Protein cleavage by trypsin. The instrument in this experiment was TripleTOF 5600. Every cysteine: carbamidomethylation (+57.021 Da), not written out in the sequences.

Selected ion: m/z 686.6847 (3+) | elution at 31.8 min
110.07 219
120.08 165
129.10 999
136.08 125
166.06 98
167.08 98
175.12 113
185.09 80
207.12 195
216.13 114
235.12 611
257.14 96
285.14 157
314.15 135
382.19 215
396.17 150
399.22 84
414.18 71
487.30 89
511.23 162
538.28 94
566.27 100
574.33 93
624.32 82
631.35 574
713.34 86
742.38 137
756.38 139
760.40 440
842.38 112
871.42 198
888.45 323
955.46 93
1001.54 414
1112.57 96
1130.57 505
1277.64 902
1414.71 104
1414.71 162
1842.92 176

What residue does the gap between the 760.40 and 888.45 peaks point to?
The distance between the peaks is 128.05, which fits the residue mass of glutamine (Q), 128.06.

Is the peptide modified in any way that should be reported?
No modification to report.

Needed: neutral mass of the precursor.
The neutral mass is 2057.032 Da, from (m/z − 1.00728) × 3.

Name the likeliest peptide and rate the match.
SKPSFPHFELQEGSAQLR, 0.98

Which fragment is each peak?
y1: 175.12
y4: 487.30
y5: 574.33
y6: 631.35
y7: 760.40
y8: 888.45
y9: 1001.54
y10: 1130.57
y11: 1277.64
y12: 1414.71
y13^2+: 756.38
y16: 1842.92
b2: 216.13
y7-18: 742.38
y8-17: 871.42
y10-18: 1112.57
internal PS-18: 167.08
internal PS: 185.09
internal PH-28: 207.12
internal PH: 235.12
internal HF-28: 257.14
internal HF: 285.14
internal FPH: 382.19
internal HFE-18: 396.17
internal HFE: 414.18
internal PHFE: 511.23
internal PSFPH: 566.27
internal PHFEL: 624.32
internal PSFPHF: 713.34
imm H: 110.07
imm F: 120.08